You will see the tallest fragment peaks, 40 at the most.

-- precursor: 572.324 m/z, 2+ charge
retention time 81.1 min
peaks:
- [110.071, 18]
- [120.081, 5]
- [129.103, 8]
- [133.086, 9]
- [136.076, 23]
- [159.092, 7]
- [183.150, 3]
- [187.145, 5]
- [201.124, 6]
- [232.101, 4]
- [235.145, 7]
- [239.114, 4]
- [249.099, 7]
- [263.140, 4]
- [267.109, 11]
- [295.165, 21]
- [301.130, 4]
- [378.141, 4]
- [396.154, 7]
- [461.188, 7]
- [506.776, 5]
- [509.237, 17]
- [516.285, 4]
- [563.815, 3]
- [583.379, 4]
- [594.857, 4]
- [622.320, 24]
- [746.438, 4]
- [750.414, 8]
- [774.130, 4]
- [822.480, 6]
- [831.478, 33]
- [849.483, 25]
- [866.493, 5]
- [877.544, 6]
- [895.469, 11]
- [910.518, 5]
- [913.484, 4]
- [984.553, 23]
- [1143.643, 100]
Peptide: HEEIIKVYL - 99%
Elemental formula: C54H86N12O15
Explained intensity: 71%
Backbone bonds with an ion: 7 of 8
Protein match: Tuftelin (TUFT1, Q9NNX1)
Protein's organism: Homo sapiens
Measured neutral mass: 1142.633 Da
Matched peaks:
  110.071 Imm-H
  136.076 Imm-Y
  235.145 int VY-CO
  239.114 a2
  249.099 b2-H2O
  263.140 int VY
  267.109 b2
  295.165 y2
  378.141 b3-H2O
  396.154 b3
  506.776 b8 2+
  509.237 b4
  563.815 prec-NH3 2+
  622.320 b5
  750.414 b6
  831.478 b7-H2O
  849.483 b7
  877.544 y7
  1143.643 prec

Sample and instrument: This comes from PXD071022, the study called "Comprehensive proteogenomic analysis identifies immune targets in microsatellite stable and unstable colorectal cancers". Derived from Homo sapiens. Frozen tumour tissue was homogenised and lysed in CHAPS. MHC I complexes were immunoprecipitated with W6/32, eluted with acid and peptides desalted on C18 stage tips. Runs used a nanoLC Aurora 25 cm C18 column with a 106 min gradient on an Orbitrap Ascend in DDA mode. Conditions of this sample: material: primary tumor tissue (colon); clinical group: colorectal adenocarcinoma; extract: HLA class I peptides (W6/32 immunoprecipitation). No protease was added before measurement. Data acquired on Orbitrap Ascend.